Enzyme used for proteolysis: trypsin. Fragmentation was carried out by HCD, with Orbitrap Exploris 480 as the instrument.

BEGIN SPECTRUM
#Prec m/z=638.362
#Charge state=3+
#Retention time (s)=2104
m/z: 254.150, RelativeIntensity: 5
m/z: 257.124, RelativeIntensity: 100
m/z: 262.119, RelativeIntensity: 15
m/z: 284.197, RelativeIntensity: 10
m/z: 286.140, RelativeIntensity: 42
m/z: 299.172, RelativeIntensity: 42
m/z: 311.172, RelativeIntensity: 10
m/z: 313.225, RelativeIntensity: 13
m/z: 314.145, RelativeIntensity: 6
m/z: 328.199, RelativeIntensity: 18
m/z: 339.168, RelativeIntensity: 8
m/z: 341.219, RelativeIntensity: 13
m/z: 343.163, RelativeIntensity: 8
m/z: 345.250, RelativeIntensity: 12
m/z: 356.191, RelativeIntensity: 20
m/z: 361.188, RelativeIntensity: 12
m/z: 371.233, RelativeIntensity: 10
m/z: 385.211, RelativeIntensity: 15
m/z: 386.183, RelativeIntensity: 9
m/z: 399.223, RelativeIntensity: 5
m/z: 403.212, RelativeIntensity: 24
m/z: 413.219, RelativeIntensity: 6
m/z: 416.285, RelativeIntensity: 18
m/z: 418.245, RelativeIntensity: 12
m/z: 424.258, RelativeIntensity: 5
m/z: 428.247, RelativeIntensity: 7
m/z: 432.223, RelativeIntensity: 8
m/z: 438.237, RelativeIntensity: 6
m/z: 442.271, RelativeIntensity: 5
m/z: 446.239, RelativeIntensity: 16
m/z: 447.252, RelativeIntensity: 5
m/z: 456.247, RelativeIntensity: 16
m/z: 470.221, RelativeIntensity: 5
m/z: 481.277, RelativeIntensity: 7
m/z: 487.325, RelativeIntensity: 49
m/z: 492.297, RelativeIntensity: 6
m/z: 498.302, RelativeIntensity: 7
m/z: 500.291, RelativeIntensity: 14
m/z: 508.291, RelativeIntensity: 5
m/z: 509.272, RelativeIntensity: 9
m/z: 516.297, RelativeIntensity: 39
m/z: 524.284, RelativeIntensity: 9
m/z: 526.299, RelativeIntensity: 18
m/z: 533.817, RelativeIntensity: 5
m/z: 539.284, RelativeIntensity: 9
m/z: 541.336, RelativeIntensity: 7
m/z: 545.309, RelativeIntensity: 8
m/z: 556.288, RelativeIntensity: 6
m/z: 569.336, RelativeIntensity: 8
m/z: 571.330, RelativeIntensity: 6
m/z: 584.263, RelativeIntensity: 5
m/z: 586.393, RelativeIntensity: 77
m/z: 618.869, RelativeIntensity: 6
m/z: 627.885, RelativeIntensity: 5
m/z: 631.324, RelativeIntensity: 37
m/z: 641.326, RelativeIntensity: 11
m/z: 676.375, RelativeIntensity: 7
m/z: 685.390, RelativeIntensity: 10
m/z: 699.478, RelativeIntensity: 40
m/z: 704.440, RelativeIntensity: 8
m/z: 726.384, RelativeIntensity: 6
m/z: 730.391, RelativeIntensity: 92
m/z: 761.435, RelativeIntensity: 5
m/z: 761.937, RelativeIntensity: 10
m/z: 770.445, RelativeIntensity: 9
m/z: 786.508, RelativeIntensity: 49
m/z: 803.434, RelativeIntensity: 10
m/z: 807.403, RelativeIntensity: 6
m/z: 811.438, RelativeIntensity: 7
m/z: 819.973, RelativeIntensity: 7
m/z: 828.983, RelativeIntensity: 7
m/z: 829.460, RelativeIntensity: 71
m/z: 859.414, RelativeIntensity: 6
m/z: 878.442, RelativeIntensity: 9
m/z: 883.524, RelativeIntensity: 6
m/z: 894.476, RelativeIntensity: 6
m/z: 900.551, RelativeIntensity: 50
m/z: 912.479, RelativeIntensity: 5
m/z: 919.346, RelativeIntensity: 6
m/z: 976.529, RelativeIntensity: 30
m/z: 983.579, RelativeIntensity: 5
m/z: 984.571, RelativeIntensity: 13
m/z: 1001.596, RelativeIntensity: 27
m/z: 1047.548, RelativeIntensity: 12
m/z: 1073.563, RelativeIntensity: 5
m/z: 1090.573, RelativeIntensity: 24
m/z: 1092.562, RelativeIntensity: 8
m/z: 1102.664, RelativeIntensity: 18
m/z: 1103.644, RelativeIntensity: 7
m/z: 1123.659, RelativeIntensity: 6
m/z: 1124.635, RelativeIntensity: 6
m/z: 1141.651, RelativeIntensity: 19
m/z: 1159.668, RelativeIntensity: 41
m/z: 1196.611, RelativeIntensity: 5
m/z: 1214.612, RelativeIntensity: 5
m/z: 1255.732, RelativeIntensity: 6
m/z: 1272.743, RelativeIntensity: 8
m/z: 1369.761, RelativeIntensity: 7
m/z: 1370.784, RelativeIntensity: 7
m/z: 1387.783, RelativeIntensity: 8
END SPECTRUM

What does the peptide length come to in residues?
Residue count: 20.

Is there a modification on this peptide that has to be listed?
None.

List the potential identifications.
GQAVGIDLGTTNSLVAAVVK
Confidence: 0.99

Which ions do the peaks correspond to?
{"b(3)": 257.12, "internal LVA": 284.20, "internal GID": 286.14, "a(4)": 328.20, "b(4)-17": 339.17, "internal AVGI": 341.22, "y(3)": 345.25, "b(4)": 356.19, "internal VGID": 385.21, "internal GIDL": 399.22, "b(5)": 413.22, "y(4)": 416.29, "y(9)-17^2+": 442.27, "y(5)": 487.33, "y(10)-18^2+": 492.30, "a(6)": 498.30, "b(6)-18": 508.29, "b(6)-17": 509.27, "b(6)": 526.30, "y(12)-18^2+": 571.33, "y(6)": 586.39, "y(13)-18^2+": 627.89, "b(7)": 641.33, "y(14)-18^2+": 685.39, "y(7)": 699.48, "y(16)-18^2+": 770.45, "y(8)": 786.51, "b(9)": 811.44, "y(17)-18^2+": 819.97, "y(17)^2+": 828.98, "y(9)-17": 883.52, "b(10)-18": 894.48, "y(9)": 900.55, "b(10)": 912.48, "y(10)-18": 983.58, "y(10)-17": 984.57, "y(10)": 1001.60, "y(11)": 1102.66, "y(12)-18": 1141.65, "y(12)": 1159.67, "b(13)-18": 1196.61, "b(13)": 1214.61, "y(13)-17": 1255.73, "y(13)": 1272.74, "y(14)-18": 1369.76, "y(14)": 1387.78}
Another precursor seems to contribute: ALNFVVDLPMR (2+, m/z 637.85): b(3) 299.17, y(3) 403.21, b(4) 446.24, y(4) 516.30, b(5) 545.31, y(5) 631.32, y(6) 730.39, y(7) 829.46, y(8) 976.53, y(9) 1090.57